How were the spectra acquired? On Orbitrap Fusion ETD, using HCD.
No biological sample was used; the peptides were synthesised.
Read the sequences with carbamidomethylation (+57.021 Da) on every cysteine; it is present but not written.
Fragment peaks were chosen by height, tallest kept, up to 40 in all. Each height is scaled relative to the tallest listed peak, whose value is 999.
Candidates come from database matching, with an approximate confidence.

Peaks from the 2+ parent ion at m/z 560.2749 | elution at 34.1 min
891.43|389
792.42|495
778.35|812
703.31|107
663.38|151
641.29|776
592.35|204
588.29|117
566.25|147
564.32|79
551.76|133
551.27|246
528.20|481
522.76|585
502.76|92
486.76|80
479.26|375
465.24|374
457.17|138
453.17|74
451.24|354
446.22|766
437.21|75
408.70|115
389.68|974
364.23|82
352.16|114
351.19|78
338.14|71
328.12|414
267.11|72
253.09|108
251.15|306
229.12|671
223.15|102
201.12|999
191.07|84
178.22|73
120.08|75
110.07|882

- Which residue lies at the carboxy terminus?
  G, that is, glycine.

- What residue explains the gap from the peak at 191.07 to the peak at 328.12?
  Gap 137.05: histidine (H), residue mass 137.06.

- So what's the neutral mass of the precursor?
  1118.535 Da, from (m/z − 1.00728) × 2.

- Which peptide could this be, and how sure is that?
  DILHLAEHDG, very strong, 99%

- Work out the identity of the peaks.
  {"H immonium": 110.07, "y2": 191.07, "a2": 201.12, "internal LH-CO": 223.15, "b2": 229.12, "internal LH": 251.15, "internal HD": 253.09, "internal EH": 267.11, "y3": 328.12, "internal AEH": 338.14, "internal ILH": 364.23, "y7++": 389.68, "y8-H2O++": 437.21, "y8++": 446.22, "internal AEHD": 453.17, "y4": 457.17, "b8++": 465.24, "b4": 479.26, "y9++": 502.76, "b9++": 522.76, "y5": 528.20, "p-H2O++": 551.27, "p-NH3++": 551.76, "b5": 592.35, "y6": 641.29, "b6": 663.38, "y7": 778.35, "b7": 792.42, "y8": 891.43}